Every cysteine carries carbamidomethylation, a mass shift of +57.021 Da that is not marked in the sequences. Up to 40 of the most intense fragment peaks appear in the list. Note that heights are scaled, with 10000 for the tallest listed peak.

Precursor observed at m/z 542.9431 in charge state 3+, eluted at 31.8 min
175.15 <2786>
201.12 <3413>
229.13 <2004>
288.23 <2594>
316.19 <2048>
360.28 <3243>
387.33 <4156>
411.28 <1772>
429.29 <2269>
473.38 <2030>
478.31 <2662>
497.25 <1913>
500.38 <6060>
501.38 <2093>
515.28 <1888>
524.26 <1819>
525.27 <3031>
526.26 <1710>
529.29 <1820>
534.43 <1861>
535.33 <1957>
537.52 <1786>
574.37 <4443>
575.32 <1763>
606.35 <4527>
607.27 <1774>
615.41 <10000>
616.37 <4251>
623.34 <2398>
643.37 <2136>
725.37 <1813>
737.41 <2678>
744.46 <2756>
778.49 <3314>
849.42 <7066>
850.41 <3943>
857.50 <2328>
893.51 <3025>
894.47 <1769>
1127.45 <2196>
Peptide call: KGYEGAQDYDLVLR
Certainty: 0.99
Modifications: none; Formula: C72H111N19O24; Matched intensity: 55%; Bond coverage: 10 of 13; Precursor neutral mass: 1625.807 Da; Order not fixed by the main ion series: K1-E4
Annotated peaks:
| m/z | ion |
|---|---|
| 175.15 | y1 |
| 288.23 | y2 |
| 387.33 | y3 |
| 500.38 | y4 |
| 615.41 | y5 |
| 778.49 | y6 |
| 893.51 | y7 |
| 478.31 | b4 |
| 535.33 | b5 |
| 606.35 | b6 |
| 849.42 | b8 |
| 1127.45 | b10 |
| 501.38 | y4 isotope |
| 607.27 | b6 isotope |
| 616.37 | y5 isotope |
| 850.41 | b8 isotope |
| 894.47 | y7 isotope |

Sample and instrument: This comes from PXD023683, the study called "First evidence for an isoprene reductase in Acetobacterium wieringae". The sample: organism: enrichment culture (Acetobacterium wieringae and Comamonas sp.); material: cells; medium: H2/bicarbonate minimal medium; treatment: isoprene; time: 10 days. Protein cleavage by trypsin. MS2 spectra: HCD, acquired on Orbitrap Fusion Lumos. Low-resolution MS/MS; allow 0.5 m/z on fragment masses.